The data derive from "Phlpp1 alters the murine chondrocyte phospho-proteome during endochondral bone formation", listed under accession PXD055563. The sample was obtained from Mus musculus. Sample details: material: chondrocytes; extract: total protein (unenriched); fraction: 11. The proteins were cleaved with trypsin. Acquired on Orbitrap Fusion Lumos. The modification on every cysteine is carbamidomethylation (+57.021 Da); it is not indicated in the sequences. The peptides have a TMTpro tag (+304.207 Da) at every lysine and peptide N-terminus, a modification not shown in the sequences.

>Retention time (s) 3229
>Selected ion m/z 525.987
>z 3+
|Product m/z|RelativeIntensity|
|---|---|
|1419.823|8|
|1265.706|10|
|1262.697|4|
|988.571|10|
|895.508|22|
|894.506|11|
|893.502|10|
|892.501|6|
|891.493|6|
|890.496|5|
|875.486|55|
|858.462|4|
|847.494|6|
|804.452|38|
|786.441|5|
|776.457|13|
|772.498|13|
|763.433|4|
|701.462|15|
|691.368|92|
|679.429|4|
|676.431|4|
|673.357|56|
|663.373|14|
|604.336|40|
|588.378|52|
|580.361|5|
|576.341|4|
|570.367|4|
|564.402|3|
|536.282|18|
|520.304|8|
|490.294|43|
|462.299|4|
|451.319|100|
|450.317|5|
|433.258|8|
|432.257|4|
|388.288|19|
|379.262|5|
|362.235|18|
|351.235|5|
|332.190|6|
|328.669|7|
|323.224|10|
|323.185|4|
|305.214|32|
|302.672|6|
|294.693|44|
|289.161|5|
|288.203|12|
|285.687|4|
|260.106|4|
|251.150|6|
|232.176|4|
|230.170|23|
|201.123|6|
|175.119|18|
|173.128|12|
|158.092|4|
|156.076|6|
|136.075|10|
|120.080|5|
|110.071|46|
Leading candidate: GQNSLALHK
Certainty: 0.99
Modifications: only the fixed ones
Elemental formula: C57[13C]14H120N16[15N]4O19
Explained intensity: 71%
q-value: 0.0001
Protein: Ras-related protein Ral-A (Rala, P63321)
Organism: Mus musculus
Observed mass: 1574.939 Da
Order not fixed by the main ion series: none
Peak labels: H immonium (110.071), int. SL-CO (173.128), int. SL (201.123), int. LH (251.150), y2^2 (294.693), whole tag (305.214), y3^2 (351.235), b1 (362.235), y1 (451.319), a2 (462.299), b2 (490.294), y2-H2O (570.367), a3 (576.341), y2 (588.378), b3 (604.336), a4 (663.373), b4-H2O (673.357), b4 (691.368), y3 (701.462), y4 (772.498), a5 (776.457), b5-H2O (786.441), b5 (804.452), a6 (847.494), b6-NH3 (858.462), b6 (875.486), b7 (988.571)